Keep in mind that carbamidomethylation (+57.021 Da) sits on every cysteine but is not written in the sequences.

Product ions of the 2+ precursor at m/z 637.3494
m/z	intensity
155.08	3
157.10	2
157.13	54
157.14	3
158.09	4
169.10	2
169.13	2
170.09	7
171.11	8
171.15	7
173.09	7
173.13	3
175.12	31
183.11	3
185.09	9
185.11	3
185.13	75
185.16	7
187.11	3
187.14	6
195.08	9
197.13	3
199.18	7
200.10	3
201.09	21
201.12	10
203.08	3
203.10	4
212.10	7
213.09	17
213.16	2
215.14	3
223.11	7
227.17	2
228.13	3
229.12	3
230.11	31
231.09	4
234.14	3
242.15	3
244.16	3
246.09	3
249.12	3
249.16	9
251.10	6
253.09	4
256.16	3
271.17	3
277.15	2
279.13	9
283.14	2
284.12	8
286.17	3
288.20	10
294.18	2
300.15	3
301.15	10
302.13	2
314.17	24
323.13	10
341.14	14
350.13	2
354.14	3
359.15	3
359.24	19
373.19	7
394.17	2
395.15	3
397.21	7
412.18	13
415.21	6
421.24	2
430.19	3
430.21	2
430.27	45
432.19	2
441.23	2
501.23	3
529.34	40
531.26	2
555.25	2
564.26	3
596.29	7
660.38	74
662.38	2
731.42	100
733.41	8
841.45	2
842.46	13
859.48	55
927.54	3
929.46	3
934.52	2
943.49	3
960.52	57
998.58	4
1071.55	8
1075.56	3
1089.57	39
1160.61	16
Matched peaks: {"157.13": "a2", "158.09": "y1-NH3", "171.11": "VA internal", "173.09": "AE-CO internal", "175.12": "y1", "185.13": "b2", "200.10": "QA internal", "201.09": "AE internal", "203.08": "AM internal", "203.10": "ET-CO internal", "212.10": "TQ-H2O internal", "213.09": "ET-H2O internal", "230.11": "TQ internal", "231.09": "ET internal", "242.15": "VAA internal", "256.16": "AAL internal", "271.17": "y2-NH3", "283.14": "TQA-H2O internal", "286.17": "a3", "288.20": "y2", "301.15": "TQA internal", "314.17": "b3", "341.14": "ETQ-H2O internal", "359.15": "ETQ internal", "359.24": "y3", "373.19": "AMVA internal", "397.21": "b4-H2O", "415.21": "b4", "430.19": "AETQ internal", "430.21": "QAMV internal", "430.27": "y4", "432.19": "TQAM internal", "529.34": "y5", "660.38": "y6", "731.42": "y7", "842.46": "y8-NH3", "859.48": "y8", "943.49": "y9-NH3", "960.52": "y9", "1071.55": "y10-H2O", "1089.57": "y10", "1160.61": "y11"}
Sequences that fit:
  LAETQAMVAALR [0.99]
PTMs: none; Molecular formula: C54H96N16O17S; Calculated monoisotopic mass: 1272.6860 Da; Bonds covered: 11 of 11; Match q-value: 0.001; Observed mass: 1272.684 Da; Order not fixed by the main ion series: none

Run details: For digestion, trypsin was used. The instrument in this experiment was Q Exactive.